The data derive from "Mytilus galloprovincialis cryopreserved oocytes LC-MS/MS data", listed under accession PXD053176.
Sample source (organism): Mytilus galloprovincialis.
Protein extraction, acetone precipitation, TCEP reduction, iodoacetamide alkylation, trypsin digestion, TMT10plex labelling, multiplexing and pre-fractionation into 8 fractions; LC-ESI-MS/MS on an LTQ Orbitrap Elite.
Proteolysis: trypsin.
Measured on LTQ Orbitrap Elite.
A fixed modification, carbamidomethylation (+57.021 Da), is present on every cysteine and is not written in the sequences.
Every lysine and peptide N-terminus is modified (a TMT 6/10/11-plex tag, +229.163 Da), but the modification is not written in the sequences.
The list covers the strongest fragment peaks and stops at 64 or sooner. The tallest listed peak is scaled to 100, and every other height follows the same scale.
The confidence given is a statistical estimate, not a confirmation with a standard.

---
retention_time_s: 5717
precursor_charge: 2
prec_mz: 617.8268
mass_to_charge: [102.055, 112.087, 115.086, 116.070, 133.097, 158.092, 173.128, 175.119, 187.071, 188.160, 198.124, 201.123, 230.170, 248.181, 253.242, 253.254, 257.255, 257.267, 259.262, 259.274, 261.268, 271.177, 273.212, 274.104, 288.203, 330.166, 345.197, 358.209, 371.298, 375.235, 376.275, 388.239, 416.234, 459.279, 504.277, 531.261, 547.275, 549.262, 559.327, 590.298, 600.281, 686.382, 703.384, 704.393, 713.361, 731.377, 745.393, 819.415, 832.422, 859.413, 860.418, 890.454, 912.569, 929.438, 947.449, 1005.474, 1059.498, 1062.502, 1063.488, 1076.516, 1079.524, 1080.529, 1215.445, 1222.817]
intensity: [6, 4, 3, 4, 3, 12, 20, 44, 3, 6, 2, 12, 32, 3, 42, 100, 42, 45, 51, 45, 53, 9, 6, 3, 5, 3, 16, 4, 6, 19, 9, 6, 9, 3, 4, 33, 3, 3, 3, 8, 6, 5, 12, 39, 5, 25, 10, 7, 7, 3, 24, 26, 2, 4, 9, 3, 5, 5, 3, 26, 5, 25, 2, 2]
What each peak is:
175.119 y1 +R
288.203 y2 +L
375.235 y3 +S
504.277 y4 +E
704.393 y6 +SL
819.415 y7 +D
890.454 y8 +A
345.197 b1 +D
416.234 b2 +A
531.261 b3 +D
731.377 b5 +SL
860.418 b6 +E
947.449 b7 +S
158.092 y1-NH3
271.177 y2-NH3
358.209 y3-NH3
686.382 y6-H2O
600.281 b4-H2O
713.361 b5-H2O
929.438 b7-H2O
388.239 a2
703.384 a5
832.422 a6
274.104 int. ADS
330.166 int. SLE
102.055 imm E
112.087 imm R-NH3
230.170 intact tag
Best match: DADSLESLR [99%]
PTMs: only the fixed ones
Chemical formula: C48[13C]4H88N13[15N]O20
Calculated mass: 1233.6404 Da
Bonds covered: 7 of 8
From protein: Protein transport protein DSL1/ZW10 (MGAL_10B093667, A0A8B6HF26)
Location: 208-216
Order taken from the database: S4-L5